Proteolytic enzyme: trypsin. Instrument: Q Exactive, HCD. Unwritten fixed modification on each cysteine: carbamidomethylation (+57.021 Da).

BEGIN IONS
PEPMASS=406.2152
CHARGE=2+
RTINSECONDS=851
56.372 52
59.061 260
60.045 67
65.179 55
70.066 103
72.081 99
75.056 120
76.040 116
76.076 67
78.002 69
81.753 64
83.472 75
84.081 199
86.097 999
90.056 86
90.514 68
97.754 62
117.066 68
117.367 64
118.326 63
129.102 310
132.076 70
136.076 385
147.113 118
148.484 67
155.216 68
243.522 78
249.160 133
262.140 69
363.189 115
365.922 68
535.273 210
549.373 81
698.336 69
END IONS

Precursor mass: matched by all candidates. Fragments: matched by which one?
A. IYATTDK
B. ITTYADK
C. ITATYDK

A, namely IYATTDK.

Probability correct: 99%
What each peak is: 86.097 Imm-L/I; 136.076 Imm-Y; 129.102 y1-H2O+; 535.273 y5+; 84.081 Imm-K-NH3; 249.160 a2+; 147.113 y1+; 363.189 y3+; 698.336 y6+; 262.140 y2+